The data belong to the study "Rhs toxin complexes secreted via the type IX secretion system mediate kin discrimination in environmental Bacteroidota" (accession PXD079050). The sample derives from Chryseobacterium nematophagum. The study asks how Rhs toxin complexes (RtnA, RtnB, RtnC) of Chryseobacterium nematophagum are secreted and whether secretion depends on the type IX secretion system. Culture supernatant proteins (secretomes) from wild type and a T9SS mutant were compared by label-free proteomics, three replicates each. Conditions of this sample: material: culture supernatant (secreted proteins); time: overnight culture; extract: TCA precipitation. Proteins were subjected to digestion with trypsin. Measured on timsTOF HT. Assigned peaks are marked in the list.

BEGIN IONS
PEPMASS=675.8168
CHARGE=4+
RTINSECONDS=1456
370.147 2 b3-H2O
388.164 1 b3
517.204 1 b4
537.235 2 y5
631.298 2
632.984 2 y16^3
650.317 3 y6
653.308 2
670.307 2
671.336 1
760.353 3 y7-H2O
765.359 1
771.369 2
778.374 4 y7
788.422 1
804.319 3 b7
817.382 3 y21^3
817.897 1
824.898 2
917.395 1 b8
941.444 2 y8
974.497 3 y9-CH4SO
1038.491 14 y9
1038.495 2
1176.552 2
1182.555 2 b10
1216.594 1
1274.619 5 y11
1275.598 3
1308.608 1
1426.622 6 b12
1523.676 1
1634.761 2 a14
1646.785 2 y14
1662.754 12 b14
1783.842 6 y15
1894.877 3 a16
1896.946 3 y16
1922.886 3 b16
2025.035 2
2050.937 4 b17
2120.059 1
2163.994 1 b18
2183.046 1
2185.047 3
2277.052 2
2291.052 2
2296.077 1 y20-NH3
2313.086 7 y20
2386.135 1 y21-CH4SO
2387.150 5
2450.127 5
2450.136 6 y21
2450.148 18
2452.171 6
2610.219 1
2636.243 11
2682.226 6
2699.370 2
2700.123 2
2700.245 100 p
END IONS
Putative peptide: SYHETGEIHKEDVHPYQIEGM[+15.9949]GK (99%)
PTMs: oxidation on M21 | Precursor mass error: +3.5 ppm | Explained intensity: 70% | Backbone bonds with an ion: 13 of 22